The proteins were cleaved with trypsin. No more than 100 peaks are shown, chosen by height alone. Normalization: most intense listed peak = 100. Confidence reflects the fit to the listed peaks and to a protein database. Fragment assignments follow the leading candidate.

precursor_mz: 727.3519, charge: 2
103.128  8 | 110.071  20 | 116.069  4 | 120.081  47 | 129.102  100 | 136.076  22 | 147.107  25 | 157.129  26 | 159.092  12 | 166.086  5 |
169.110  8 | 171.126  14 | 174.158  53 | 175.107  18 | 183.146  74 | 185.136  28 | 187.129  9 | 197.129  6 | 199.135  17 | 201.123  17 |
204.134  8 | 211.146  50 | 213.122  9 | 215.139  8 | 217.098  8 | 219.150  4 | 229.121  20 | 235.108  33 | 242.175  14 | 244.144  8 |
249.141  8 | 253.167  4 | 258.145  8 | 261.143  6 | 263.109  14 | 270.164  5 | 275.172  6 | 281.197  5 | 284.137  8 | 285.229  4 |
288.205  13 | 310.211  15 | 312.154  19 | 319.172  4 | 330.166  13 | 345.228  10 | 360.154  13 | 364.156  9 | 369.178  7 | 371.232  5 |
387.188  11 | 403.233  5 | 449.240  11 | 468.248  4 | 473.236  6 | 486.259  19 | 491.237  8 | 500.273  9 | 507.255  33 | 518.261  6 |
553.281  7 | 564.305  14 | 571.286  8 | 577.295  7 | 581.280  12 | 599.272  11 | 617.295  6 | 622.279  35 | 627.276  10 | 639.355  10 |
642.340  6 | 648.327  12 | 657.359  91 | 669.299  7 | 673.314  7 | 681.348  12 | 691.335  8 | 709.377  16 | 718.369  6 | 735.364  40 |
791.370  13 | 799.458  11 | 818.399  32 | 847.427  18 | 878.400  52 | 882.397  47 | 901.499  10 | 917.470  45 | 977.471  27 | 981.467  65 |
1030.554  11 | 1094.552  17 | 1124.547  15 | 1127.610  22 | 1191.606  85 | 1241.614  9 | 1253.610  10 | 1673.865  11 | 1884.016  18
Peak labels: 403.233 (y3 +LDR), 518.261 (y4 +D), 791.370 (y6 +SW), 878.400 (y7 +S), 977.471 (y8 +V), 1124.547 (y9 +F), 201.123 (b2 +LS), 330.166 (b3 +E), 387.188 (y6-H2O++), 312.154 (b3-H2O), 120.081 (imm. F), 159.092 (imm. W)
Matches: {"LSEFVSSWDLDR": "90%"}
Molecular formula: C65H96N16O22
Monoisotopic mass: 1452.6885 Da
Bond coverage: 7 of 11
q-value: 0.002
Measured neutral mass: 1452.689 Da
Order taken from the database: L1-S2, S7-W8, L10-R12